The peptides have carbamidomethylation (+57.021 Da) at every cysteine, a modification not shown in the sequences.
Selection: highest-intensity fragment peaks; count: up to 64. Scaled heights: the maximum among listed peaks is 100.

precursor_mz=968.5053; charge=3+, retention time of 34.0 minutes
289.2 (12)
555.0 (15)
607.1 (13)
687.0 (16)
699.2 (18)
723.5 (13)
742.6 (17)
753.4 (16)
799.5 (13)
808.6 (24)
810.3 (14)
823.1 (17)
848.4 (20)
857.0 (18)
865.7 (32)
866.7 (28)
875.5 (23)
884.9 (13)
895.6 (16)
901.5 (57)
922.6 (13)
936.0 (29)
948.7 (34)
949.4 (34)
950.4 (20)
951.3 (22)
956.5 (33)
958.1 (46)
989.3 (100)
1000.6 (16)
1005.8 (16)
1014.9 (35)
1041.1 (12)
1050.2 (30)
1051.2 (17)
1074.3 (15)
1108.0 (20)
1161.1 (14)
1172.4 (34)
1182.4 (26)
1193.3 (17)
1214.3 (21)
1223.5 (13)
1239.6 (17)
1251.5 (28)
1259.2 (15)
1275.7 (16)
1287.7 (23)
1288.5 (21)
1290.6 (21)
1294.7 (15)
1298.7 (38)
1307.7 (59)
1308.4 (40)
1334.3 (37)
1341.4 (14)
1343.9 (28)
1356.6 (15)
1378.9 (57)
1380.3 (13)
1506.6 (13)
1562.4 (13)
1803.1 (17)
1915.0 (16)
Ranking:
1. ADLAGKVVATQQGSAAFDAINADETGIAAK | 0.99
Monoisotopic mass: 2902.4672 Da | Precursor error: +9.2 ppm | Intensity explained: 49% | Backbone bonds with an ion: 16 of 29 | Precursor neutral mass: 2902.494 Da
Fragment assignments: 289.2 y3, 699.2 b15^2+, 799.5 b17-H2O^2+, 808.6 b17^2+, 857.0 b18-H2O^2+, 865.7 b18^2+, 875.5 y9, 901.5 b19^2+, 949.4 b20-NH3^2+ or b20-H2O^2+, 958.1 b20^2+, 989.3 y10, 1014.9 b21^2+, 1050.2 b22^2+, 1108.0 b23^2+, 1172.4 b24^2+, 1182.4 b12, 1223.5 b25^2+, 1239.6 b13, 1251.5 b26^2+, 1307.7 b27^2+, 1343.9 b28^2+, 1378.9 b29^2+, 1506.6 y15, 1915.0 b20

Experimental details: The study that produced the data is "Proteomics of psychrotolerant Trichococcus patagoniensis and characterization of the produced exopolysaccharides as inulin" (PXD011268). The sample is from Trichococcus patagoniensis. Sample details: strain: DSM 18806T; material: cells; treatment: growth at 30 °C; extract: French press lysate, in-gel tryptic digest; fraction: gel slice c. Protein digestion was performed with trypsin. Fragmentation: CID; instrument: LTQ Orbitrap. Expect fragment mass errors of up to 0.5 m/z.